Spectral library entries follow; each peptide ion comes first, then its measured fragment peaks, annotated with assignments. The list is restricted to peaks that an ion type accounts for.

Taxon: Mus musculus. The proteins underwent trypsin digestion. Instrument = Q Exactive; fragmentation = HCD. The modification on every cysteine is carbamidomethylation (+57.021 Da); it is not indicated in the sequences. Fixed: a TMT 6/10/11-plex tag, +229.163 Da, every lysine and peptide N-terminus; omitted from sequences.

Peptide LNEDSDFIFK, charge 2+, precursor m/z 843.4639
102.06 2 immonium E
120.08 9 immonium F
230.17 100 intact tag
315.26 16 a1
343.25 14 b1
376.28 33 y1
429.30 1 a2
457.30 9 b2
523.34 26 y2
558.35 4 a3
586.34 7 b3
636.43 6 y3
701.37 22 b4
783.50 14 y4
788.40 1 b5
834.45 2 p-H2O++
885.41 2 b6-H2O
903.43 27 b6
985.56 7 y6
1022.50 3 a7
1050.50 11 b7
1100.58 2 y7
1135.58 2 a8
1163.58 3 b8
1310.64 2 b9
1343.67 2 y9
Certainty: near certain

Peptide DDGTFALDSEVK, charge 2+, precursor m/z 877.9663
120.08 9 immonium F
230.17 88 intact tag
345.20 36 b1
376.28 97 y1
460.22 100 b2
475.34 60 y2
586.37 6 y3-H2O
590.30 9 a4
618.29 23 b4
691.42 81 y4
737.36 10 a5
765.36 31 b5
806.45 21 y5
836.40 46 b6
949.48 9 b7
990.57 10 y7
1064.51 43 b8
Certainty: near certain